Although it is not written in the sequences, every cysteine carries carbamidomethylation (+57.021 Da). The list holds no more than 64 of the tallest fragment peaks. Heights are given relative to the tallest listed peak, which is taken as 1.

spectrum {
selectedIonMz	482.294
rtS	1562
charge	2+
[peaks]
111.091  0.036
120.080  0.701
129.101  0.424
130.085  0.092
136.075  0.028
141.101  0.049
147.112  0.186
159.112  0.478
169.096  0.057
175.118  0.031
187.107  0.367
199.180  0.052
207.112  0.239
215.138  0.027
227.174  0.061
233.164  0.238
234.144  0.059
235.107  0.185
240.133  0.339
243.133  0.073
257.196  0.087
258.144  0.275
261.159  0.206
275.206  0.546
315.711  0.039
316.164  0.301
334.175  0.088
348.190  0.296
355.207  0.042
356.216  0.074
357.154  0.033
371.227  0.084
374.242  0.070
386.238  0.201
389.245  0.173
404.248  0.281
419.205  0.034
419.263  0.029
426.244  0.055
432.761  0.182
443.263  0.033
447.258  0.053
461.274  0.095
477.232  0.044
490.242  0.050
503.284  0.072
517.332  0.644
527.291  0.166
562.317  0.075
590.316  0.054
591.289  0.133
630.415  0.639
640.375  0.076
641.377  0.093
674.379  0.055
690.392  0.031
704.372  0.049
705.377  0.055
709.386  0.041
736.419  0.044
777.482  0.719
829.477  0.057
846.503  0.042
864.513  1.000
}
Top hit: VSFLIEKK
Conf.: high, 99%
Formula: C46H78N10O12
Backbone bonds with an ion: 7 of 7
From protein: DUF4202 domain-containing protein (Fjoh_4626, A5FAZ1)
Residues: 113-120
Protein's organism: Flavobacterium johnsoniae
Assigned peaks: F immonium at 120.080, y1-H2O at 129.101, y1-NH3 at 130.085, y1 at 147.112, a2 at 159.112, b2-H2O at 169.096, b2 at 187.107, LI-CO internal at 199.180, SF-CO internal at 207.112, IE-CO internal at 215.138, LI internal at 227.174, FL-CO internal at 233.164, SF internal at 235.107, IE internal at 243.133, y2-H2O at 257.196, FL internal at 261.159, y2 at 275.206, y5++ at 315.711, b3-H2O at 316.164, b3 at 334.175, SFL internal at 348.190, LIE internal at 356.216, FLI internal at 374.242, y3-H2O at 386.238, y6++ at 389.245, y3 at 404.248, a4 at 419.263, y7++ at 432.761, b4 at 447.258, SFLI internal at 461.274, FLIE internal at 503.284, y4 at 517.332, y5 at 630.415, y6 at 777.482, y7-H2O at 846.503, y7 at 864.513
Further peaks fit a co-eluting peptide: SGLLTAPM[Oxidation]R, 2+, precursor 481.26. Ions: y1 at 175.118, b3 at 258.144, b4 at 371.227, y3 at 419.205, y4 at 490.242, y5 at 591.289, y6 at 704.372

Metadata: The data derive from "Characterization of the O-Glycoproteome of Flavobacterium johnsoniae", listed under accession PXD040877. In terms of species, the sample is from Flavobacterium johnsoniae UW101. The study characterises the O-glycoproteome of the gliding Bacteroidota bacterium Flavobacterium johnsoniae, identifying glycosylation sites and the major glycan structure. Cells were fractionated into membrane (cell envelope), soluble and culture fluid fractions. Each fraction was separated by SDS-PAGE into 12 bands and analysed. Conditions of this sample: strain: UW101; material: soluble fraction; extract: SDS-PAGE gel bands, trypsin digest. Proteins were cut into peptides with trypsin. Instrument of acquisition: Orbitrap Fusion Lumos.